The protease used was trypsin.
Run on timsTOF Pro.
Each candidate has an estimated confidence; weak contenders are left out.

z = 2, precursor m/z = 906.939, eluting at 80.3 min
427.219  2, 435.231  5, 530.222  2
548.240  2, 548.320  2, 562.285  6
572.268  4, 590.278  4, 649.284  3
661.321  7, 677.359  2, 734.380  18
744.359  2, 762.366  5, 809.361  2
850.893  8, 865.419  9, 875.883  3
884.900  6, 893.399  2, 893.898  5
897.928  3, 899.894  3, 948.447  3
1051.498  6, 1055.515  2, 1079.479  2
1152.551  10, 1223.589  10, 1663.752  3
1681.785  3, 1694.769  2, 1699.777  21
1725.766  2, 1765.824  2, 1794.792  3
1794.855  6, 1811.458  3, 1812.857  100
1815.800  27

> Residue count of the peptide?
The peptide is 15 residues long.

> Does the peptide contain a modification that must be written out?
No, none to report.

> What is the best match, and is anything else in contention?
LPESYATWMGEIYPR
Match probability: 99%

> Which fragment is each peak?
{"y3": 435.23, "y4": 548.32, "y5": 677.36, "y6": 734.38, "y7": 865.42, "y8": 1051.50, "y9": 1152.55, "y10": 1223.59, "y14": 1699.78, "b4": 427.22, "b5": 590.28, "b6": 661.32, "b7": 762.37, "b8": 948.45, "b9": 1079.48, "y14-18": 1681.79, "b5-18": 572.27, "b7-18": 744.36, "a5": 562.29, "precursor-18(2+)": 897.93, "precursor": 1812.86, "int PESYAT": 649.28}

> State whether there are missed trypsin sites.
The peptide contains none.

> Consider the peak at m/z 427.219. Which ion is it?
The peak at m/z 427.219 comes from b4, that is, the first 4 residues (LPES), charge 1+.